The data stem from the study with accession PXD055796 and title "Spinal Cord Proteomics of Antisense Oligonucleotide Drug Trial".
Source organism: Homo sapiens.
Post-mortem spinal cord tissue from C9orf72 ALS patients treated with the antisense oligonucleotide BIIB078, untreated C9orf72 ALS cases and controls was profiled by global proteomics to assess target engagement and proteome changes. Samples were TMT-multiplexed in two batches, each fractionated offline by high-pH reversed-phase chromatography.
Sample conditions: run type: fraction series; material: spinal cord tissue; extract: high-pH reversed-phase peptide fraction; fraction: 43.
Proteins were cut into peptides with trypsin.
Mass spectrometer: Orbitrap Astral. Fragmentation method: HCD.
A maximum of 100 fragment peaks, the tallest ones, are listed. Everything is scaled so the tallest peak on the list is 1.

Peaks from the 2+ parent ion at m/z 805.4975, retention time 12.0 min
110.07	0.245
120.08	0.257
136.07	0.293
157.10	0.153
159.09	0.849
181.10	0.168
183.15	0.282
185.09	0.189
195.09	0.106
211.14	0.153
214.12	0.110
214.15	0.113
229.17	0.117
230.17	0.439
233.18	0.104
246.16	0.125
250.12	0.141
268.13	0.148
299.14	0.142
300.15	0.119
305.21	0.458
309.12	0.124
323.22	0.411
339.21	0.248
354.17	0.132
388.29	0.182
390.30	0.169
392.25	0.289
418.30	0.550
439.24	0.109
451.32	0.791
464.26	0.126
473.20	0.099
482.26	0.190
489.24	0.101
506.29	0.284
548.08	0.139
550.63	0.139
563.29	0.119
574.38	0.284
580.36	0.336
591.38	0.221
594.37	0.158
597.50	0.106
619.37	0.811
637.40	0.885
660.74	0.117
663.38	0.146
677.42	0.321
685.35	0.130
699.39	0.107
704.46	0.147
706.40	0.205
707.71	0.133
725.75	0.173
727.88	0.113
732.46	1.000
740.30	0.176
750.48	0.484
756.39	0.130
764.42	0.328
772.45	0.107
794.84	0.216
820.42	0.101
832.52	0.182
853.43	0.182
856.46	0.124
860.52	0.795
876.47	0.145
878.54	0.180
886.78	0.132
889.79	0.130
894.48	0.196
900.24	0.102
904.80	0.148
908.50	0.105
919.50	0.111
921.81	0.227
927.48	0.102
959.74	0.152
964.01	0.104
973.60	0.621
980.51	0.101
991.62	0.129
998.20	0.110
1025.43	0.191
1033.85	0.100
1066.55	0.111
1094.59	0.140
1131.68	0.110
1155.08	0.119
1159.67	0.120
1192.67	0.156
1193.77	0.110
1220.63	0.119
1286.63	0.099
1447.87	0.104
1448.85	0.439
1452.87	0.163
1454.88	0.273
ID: [+304.2071]-SGGLLQLWK[+304.2071]
Certainty: very high
Competing matches: -
Modifications: a TMTpro tag on the N-terminus and a TMTpro tag on K9 | Monoisotopic mass: 1608.9849 Da | Precursor mass error: -2.7 ppm | Bonds covered: 7 of 8 | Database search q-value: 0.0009 | Protein: Pleckstrin homology-like domain family A member 3 (PHLDA3, Q9Y5J5) | Protein positions: 19-27 | Measured neutral mass: 1608.980 Da
Peaks accounted for: 159.09 (W immonium) | 305.21 (cleaved tag) | 392.25 (b1) | 451.32 (y1) | 506.29 (b3) | 591.38 (a4) | 619.37 (b4) | 637.40 (y2) | 704.46 (a5) | 732.46 (b5) | 750.48 (y3) | 832.52 (a6) | 860.52 (b6) | 878.54 (y4) | 973.60 (b7) | 991.62 (y5) | 1131.68 (a8) | 1159.67 (b8)